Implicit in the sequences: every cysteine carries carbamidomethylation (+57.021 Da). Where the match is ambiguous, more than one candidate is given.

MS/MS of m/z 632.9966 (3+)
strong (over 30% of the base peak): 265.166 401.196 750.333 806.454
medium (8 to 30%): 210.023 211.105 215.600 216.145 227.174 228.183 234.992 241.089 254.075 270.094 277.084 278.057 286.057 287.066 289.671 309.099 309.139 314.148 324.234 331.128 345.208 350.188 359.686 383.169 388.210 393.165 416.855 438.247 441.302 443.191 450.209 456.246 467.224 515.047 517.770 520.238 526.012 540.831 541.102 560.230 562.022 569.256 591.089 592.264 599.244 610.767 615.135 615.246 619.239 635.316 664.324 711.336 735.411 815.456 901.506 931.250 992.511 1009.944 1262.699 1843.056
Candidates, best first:
  LTADYDALDIANRIGYI | 0.90
PTMs: none
Calculated monoisotopic mass: 1895.9629 Da
Mass error: +2.7 ppm
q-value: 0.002
Protein match: Large ribosomal subunit protein uL23 (RPL25, P04456)
Residues: 126-142
Protein's organism: Saccharomyces cerevisiae
Neutral mass: 1895.968 Da
Order not shown by the fragments: L1-D4, Y5-A7, L8-I10, N12-I17
Peak labels: 735.411 is y6+, 806.454 is y7+, 401.196 is b4+, 750.333 is b7+

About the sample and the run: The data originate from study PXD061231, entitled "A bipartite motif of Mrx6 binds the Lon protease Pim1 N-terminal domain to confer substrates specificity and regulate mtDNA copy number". The specimen is from Saccharomyces cerevisiae. Experimental condition: material: mitochondria. Enzymatic digestion was performed using trypsin. MS used: impact II. Fragment peaks have been charge-reduced to 1+ wherever their charge could be determined.